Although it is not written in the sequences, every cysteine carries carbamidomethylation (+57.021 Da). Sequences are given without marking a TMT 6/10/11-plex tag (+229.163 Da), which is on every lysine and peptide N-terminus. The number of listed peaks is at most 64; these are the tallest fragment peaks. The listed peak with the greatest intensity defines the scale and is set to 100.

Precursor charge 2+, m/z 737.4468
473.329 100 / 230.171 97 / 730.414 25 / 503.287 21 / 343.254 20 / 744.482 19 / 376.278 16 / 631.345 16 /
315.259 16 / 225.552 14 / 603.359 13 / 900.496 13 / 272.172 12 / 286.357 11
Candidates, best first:
1. ICQVLGTPK: 99%
PTMs: only the fixed ones
Chemical formula: C60[13C]8H118N14[15N]2O17S
Theoretical neutral mass: 1472.8791 Da
Matched intensity: 84%
Bond coverage: 6 of 8
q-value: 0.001
Measured neutral mass: 1472.879 Da
Peak assignments: y2 = 473.329, cleaved tag = 230.171, b4 = 730.414, b2 = 503.287, b1 = 343.254, y5 = 744.482, y1 = 376.278, b3 = 631.345, a1 = 315.259

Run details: The material is from Homo sapiens. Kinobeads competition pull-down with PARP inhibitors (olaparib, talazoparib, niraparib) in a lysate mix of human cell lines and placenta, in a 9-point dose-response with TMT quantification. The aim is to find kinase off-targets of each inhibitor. The sample: material: lysate mix of HEK293, K-562, HepG2 cells and placenta; method: kinobeads pull-down, TMT labelled. Protease for the digest: trypsin.